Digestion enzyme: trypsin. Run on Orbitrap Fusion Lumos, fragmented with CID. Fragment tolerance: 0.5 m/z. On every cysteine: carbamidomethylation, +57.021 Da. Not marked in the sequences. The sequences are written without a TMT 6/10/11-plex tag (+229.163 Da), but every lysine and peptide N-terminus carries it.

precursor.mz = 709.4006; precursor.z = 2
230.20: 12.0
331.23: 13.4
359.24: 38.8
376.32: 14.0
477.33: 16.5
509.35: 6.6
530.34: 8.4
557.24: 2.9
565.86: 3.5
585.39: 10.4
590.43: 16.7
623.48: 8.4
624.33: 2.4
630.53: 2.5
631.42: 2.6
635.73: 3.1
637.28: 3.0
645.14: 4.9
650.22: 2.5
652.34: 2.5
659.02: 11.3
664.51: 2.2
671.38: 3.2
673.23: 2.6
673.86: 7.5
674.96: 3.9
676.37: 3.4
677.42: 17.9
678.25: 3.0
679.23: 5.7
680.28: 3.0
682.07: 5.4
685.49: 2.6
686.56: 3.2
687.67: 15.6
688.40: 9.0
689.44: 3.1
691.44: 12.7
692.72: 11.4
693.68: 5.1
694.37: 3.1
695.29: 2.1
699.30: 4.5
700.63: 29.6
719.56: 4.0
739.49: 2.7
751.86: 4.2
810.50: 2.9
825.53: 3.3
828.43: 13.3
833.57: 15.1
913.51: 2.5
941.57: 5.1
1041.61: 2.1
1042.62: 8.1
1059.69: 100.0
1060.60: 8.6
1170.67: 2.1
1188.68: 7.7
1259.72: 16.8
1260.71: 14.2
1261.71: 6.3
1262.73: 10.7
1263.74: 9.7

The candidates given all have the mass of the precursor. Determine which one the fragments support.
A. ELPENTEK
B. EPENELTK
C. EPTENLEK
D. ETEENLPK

B, namely EPENELTK.

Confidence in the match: 99%
Interpreted peaks:
mz,ion
331.23,a1+
359.24,b1+
376.32,y1+
477.33,y2+
530.34,y7++
585.39,b3+
590.43,y3+
671.38,a4+
699.30,b4+
700.63,p-H2O++
719.56,y4+
810.50,b5-H2O+
828.43,b5+
833.57,y5+
913.51,a6+
941.57,b6+
1041.61,y7-H2O+
1042.62,b7+ or y7-NH3+
1059.69,y7+
1060.60,y7+ iso1